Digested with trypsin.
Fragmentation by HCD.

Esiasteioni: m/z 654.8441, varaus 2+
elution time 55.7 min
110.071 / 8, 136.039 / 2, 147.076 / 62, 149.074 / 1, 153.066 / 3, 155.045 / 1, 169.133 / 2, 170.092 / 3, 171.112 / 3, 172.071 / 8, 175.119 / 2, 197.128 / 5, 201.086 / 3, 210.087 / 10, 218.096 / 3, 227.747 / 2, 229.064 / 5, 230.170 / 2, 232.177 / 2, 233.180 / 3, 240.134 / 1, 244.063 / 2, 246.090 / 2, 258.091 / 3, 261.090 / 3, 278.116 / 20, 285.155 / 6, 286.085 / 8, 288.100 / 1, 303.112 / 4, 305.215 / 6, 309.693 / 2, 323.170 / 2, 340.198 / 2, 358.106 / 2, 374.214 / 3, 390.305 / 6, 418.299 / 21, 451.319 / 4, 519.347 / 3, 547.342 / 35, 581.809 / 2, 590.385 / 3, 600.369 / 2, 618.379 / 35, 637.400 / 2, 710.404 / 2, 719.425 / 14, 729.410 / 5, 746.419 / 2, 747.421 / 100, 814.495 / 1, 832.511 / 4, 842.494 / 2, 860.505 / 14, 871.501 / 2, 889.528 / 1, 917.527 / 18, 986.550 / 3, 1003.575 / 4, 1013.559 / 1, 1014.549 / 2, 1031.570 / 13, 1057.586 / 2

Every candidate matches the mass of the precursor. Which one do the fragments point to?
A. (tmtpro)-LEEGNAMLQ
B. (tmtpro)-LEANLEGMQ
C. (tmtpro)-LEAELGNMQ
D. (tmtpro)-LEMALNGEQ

C = (tmtpro)-LEAELGNMQ.

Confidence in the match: 0.99
Identified fragments: 147.076: y1, 278.116: y2, 418.299: b1, 547.342: b2, 618.379: b3, 747.421: b4, 860.505: b5, 917.527: b6, 1031.570: b7, 261.090: y2-NH3, 600.369: b3-H2O, 729.410: b4-H2O, 842.494: b5-H2O, 1013.559: b7-H2O, 1014.549: b7-NH3, 390.305: a1, 519.347: a2, 590.385: a3, 719.425: a4, 832.511: a5, 889.528: a6, 1003.575: a7, 171.112: internal LG, 172.071: internal GN, 201.086: internal EA, 218.096: internal NM-CO, 246.090: internal NM, 285.155: internal LGN, 303.112: internal GNM, 305.215: whole tag